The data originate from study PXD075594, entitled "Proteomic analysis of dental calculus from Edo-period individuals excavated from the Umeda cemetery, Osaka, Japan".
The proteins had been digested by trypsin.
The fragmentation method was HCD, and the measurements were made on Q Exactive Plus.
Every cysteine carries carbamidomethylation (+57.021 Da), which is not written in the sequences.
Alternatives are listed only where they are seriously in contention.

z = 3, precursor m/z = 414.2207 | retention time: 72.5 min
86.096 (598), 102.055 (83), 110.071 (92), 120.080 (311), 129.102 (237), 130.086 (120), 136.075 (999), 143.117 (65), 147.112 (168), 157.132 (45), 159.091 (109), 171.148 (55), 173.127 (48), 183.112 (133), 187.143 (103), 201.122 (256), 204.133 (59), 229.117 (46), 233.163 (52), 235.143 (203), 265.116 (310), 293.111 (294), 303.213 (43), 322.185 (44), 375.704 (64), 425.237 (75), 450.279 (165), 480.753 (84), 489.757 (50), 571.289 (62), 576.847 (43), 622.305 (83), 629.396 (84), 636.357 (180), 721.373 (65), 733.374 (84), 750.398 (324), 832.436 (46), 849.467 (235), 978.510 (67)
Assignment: VYQ[Deamidated]VNWFRK
Assignment confidence: 99%
Calculated mass: 1239.6400 Da
Precursor mass error: +0.2 ppm
Observed mass: 1239.640 Da
Order taken from the database: none
Interpreted peaks: 120.08 is immonium F, 129.10 is y1-H2O+, 130.09 is y1-NH3+, 136.08 is immonium Y, 147.11 is y1+, 159.09 is immonium W, 201.12 is Q[Deamidated]V-CO internal, 229.12 is Q[Deamidated]V internal, 235.14 is a2+, 265.12 is YQ[Deamidated]-CO internal, 293.11 is YQ[Deamidated] internal, 303.21 is y2+, 375.70 is y5++, 425.24 is y6++, 450.28 is y3+, 489.76 is y7++, 571.29 is y8++, 636.36 is y4+, 733.37 is y5-NH3+, 750.40 is y5+, 832.44 is y6-NH3+, 849.47 is y6+, 978.51 is y7+